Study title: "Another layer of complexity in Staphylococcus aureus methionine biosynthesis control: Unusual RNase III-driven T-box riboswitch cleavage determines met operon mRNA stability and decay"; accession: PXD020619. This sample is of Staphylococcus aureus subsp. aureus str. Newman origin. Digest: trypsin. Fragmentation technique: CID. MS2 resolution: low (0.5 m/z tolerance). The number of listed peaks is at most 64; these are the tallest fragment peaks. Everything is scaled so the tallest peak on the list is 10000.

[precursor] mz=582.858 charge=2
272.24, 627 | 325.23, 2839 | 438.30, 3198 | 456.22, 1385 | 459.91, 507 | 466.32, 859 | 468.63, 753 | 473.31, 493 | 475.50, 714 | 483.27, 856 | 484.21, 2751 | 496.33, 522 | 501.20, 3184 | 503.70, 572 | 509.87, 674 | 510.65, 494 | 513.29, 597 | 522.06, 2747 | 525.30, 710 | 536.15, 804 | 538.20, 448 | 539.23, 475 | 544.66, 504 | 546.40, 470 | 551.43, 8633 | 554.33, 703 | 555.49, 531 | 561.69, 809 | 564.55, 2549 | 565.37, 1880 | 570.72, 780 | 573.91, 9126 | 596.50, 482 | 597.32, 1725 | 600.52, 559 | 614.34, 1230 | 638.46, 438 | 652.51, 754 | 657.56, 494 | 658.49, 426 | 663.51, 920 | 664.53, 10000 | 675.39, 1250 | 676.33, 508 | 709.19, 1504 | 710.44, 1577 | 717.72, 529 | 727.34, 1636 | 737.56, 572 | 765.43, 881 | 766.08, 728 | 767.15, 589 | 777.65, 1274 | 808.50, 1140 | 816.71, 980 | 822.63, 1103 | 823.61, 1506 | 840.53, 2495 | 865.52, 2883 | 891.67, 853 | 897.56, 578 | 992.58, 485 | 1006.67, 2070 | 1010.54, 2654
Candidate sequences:
1. GTDNLILLGIK[+8.0142]	99%
Formula: C46[13C]6H93N11[15N]2O16
Bonds covered: 10 of 10
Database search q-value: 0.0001
Residues the ladder does not order: none
Assigned peaks:
y6	664.53
precursor-H2O^2	573.91
y5	551.43
y4	438.30
b5	501.20
y3	325.23
b5-NH3	484.21
b10	1010.54
b8	840.53
y9	1006.67
b6-NH3	597.32
b7	727.34
b7-NH3	710.44
y7	777.65
b6	614.34
b5-H2O	483.27
y8	891.67
y10^2	554.33
b9	897.56
a5	473.31
b10-H2O	992.58